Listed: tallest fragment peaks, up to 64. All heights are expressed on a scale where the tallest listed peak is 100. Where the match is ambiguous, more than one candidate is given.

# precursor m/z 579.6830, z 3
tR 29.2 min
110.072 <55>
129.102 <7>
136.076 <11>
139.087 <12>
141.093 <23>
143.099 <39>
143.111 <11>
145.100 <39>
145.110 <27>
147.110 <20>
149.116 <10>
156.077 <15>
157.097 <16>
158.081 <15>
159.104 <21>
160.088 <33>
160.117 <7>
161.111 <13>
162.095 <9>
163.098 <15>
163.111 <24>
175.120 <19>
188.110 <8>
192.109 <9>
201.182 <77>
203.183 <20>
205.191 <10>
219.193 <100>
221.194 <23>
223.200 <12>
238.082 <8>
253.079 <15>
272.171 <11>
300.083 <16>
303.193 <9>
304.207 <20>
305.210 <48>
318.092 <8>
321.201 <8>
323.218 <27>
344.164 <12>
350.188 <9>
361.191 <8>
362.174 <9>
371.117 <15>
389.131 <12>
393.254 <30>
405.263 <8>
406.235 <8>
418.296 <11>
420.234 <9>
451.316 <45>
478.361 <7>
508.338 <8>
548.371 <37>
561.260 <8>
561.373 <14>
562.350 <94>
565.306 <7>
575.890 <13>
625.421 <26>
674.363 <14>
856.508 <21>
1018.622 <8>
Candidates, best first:
1. DDSAVVGLK[iTRAQ8plex]PK[iTRAQ8plex]	probable
Modified residues: an iTRAQ 8-plex tag on K9 and an iTRAQ 8-plex tag on K11
Formula: C63[13C]14H133N19[15N]2O23
Calculated monoisotopic mass: 1736.0294 Da
Intensity explained: 17%
Bond coverage: 6 of 10
Taxon: Penaeus vannamei
Measured neutral mass: 1736.027 Da
Fragment matches:
300.083 b3-H2O
305.210 whole tag
318.092 b3
371.117 b4-H2O
389.131 b4
451.316 y1
548.371 y2
575.890 y5++
625.421 y6++

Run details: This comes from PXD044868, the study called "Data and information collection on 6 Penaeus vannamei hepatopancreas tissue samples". The analysed material came from Penaeus vannamei. Experimental condition: material: hepatopancreas; treatment: white spot syndrome virus infection; time: 12 h post infection. The digest was prepared with trypsin. The mass spectrometer used for acquisition was Q Exactive HF.